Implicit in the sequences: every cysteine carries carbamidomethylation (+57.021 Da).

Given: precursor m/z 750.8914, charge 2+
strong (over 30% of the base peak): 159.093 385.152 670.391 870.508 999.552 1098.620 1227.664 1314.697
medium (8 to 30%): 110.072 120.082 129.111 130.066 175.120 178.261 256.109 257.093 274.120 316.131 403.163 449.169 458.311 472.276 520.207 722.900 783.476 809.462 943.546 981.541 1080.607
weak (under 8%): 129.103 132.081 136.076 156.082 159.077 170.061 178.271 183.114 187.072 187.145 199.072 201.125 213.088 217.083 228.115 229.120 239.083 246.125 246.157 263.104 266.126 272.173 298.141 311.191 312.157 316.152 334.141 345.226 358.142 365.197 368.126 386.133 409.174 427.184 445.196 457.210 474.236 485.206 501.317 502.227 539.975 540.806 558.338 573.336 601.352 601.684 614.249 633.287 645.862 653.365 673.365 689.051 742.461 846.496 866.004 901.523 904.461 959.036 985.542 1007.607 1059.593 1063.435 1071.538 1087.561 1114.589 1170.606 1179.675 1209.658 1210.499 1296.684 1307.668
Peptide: WSEVESLPDLVAR [0.99]
PTMs: none
Intensity explained: 62%
Backbone bonds with an ion: 12 of 12
Taxon: Rhizobium etli
Precursor neutral mass: 1499.768 Da
Order not shown by the fragments: none
Explained peaks: 175.12: y1; 246.16: y2; 345.23: y3; 458.31: y4; 573.34: y5; 670.39: y6; 783.48: y7; 870.51: y8; 999.55: y9; 1098.62: y10; 1227.66: y11; 1314.70: y12; 274.12: b2; 403.16: b3; 502.23: b4; 653.37: y6-NH3; 981.54: y9-H2O; 1080.61: y10-H2O; 540.81: y10-H2O++; 1209.66: y11-H2O; 1296.68: y12-H2O; 256.11: b2-H2O; 385.15: b3-H2O; 246.13: a2; 474.24: a4; 183.11: internal-SL-H2O; 199.07: internal-SE-H2O; 201.13: internal-SL; 213.09: internal-PD; 217.08: internal-SE; 229.12: internal-EV; 298.14: internal-SEV-H2O; 316.15: internal-SEV; 445.20: internal-SEVE; 159.09: Imm-W

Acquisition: The sample was taken from Rhizobium etli CFN 42. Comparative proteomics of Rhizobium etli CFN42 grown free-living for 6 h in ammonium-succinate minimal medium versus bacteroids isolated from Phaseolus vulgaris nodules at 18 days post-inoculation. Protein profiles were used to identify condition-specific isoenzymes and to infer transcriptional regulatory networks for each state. Cells lysed in urea/CHAPS, reduced, alkylated with IAA, ethanol-precipitated, lysines chemically acetylated, trypsin-digested, SDC removed; nano-LC-MS/MS on Orbitrap, MaxQuant label-free identification. Protein digestion was performed with trypsin. The spectra come from LTQ, and fragmentation was by HCD.